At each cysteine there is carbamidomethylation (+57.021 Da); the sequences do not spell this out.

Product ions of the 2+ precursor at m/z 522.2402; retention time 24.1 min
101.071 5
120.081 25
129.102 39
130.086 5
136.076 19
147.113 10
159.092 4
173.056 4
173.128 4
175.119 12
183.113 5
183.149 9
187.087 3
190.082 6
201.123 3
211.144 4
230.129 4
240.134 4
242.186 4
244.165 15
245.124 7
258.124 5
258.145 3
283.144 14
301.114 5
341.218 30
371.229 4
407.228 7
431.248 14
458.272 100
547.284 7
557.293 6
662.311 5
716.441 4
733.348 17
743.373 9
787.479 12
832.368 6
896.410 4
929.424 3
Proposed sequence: NGEWSEPPK
Confidence in the match: 90%
Competing matches: none close
PTMs: none
Molecular formula: C46H66N12O16
Mass error: -5.9 ppm
Intensity explained: 28%
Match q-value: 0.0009
Observed mass: 1042.466 Da
Order not shown by the fragments: N1-E3, S5-E6
Fragment ions: 129.10 -> y1-H2O, 130.09 -> y1-NH3, 147.11 -> y1, 159.09 -> imm. W, 244.17 -> y2, 301.11 -> b3, 341.22 -> y3, 557.29 -> y5, 743.37 -> y6

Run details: For digestion, trypsin was used. The instrument in this experiment was Q Exactive HF-X.